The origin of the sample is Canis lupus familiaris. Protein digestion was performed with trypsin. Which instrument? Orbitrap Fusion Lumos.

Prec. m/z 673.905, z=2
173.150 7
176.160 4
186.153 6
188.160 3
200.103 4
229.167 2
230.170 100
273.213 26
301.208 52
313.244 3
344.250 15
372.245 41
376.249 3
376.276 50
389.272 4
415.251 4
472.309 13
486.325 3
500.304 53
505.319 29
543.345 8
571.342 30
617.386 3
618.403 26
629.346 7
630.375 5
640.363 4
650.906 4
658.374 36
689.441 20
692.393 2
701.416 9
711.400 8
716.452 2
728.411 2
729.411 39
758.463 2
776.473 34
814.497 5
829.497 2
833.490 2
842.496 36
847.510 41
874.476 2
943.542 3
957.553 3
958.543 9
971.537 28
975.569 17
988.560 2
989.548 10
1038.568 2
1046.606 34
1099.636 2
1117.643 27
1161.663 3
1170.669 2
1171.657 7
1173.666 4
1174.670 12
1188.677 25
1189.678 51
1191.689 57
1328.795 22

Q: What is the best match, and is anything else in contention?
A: [TMT6plex]-AAQASALEK[TMT6plex]
Assignment confidence: 99%

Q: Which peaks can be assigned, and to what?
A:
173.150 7 ?
176.160 4 ?
186.153 6 ?
188.160 3 ?
200.103 4 int AQ
229.167 2 ?
230.170 100 tag ion
273.213 26 a1
301.208 52 b1
313.244 3 ?
344.250 15 a2
372.245 41 b2
376.249 3 ?
376.276 50 y1
389.272 4 ?
415.251 4 y6-H2O++
472.309 13 a3
486.325 3 ?
500.304 53 b3
505.319 29 y2
543.345 8 a4
571.342 30 b4
617.386 3 ?
618.403 26 y3
629.346 7 ?
630.375 5 a5
640.363 4 b5-H2O
650.906 4 ?
658.374 36 b5
689.441 20 y4
692.393 2 ?
701.416 9 a6
711.400 8 b6-H2O
716.452 2 ?
728.411 2 ?
729.411 39 b6
758.463 2 y5-H2O
776.473 34 y5
814.497 5 a7
829.497 2 y6-H2O
833.490 2 ?
842.496 36 b7
847.510 41 y6
874.476 2 ?
943.542 3 a8
957.553 3 y7-H2O
958.543 9 y7-NH3
971.537 28 b8
975.569 17 y7
988.560 2 ?
989.548 10 ?
1038.568 2 ?
1046.606 34 y8
1099.636 2 ?
1117.643 27 ?
1161.663 3 ?
1170.669 2 ?
1171.657 7 ?
1173.666 4 ?
1174.670 12 ?
1188.677 25 ?
1189.678 51 ?
1191.689 57 ?
1328.795 22 ?

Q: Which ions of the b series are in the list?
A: b1, b2, b3, b4, b5, b6, b7 and b8.

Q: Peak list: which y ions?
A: y1, y2, y3, y4, y5, y6, y7 and y8.

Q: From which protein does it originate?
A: Transaldolase (TALDO1, A0A8P0NYK0), residues 278 to 286.

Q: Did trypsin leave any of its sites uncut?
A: No.